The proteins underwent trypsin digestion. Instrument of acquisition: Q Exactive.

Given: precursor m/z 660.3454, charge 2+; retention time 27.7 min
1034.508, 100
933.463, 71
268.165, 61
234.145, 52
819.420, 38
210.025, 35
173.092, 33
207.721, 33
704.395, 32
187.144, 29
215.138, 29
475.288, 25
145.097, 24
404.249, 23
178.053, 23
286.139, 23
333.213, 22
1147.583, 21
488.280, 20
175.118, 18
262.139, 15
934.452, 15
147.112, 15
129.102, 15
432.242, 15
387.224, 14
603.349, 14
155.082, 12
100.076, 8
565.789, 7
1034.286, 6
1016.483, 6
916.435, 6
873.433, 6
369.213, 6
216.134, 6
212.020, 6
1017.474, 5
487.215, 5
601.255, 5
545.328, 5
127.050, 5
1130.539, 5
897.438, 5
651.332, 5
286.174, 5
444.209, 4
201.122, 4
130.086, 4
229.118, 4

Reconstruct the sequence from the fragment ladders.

The 2+ precursor at m/z 660.3454 corresponds to a neutral mass of 1318.676 Da.

y ions in order from the C-terminus, measured from water plus a proton (19.018):
y1 147.112: +128.094 = K
y2 234.145: +87.033 = S
y3 333.213: +99.068 = V
y4 404.249: +71.036 = A
y5 475.288: +71.039 = A
y6 603.349: +128.061 = Q
y7 704.395: +101.046 = T
y8 819.420: +115.025 = D
y9 933.463: +114.043 = N
y10 1034.508: +101.045 = T
y11 1147.583: +113.075 = L/I
Difference between MH+ and the last y ion: 172.10 = a gap that fits A + T (order open)

b ladder, starting at 1.007 for a proton, read from the N-terminus:
b2 173.092: +172.085 = a gap that fits A + T (order open)
b3 286.174: +113.082 = L/I
b4 387.224: +101.050 = T
b? 916.435: +529.211 = an open gap

Together the steps give (172.085 Da)LTNDTQAAVSK, with each open stretch written as its mass. L is written for L/I.

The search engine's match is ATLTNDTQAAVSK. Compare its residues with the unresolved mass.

Gap 172.085 -> AT (172.085)
Calculated mass 1318.673 Da; observed 1318.676 Da.

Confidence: 99%
Fragment annotation: 129.102 -> y1-H2O | 130.086 -> y1-NH3 | 145.097 -> a2 | 147.112 -> y1 | 155.082 -> b2-H2O | 173.092 -> b2 | 187.144 -> int(TL-CO) | 215.138 -> int(TL) | 216.134 -> y2-H2O | 234.145 -> y2 | 268.165 -> b3-H2O | 286.174 -> b3 | 333.213 -> y3 | 369.213 -> b4-H2O | 387.224 -> b4 | 404.249 -> y4 | 444.209 -> int(LTND) | 475.288 -> y5 | 565.789 -> y11-NH3^2 | 603.349 -> y6 | 651.332 -> prec-H2O^2 | 704.395 -> y7 | 819.420 -> y8 | 916.435 -> b9 | 933.463 -> y9 | 1017.474 -> y10-NH3 | 1034.508 -> y10 | 1147.583 -> y11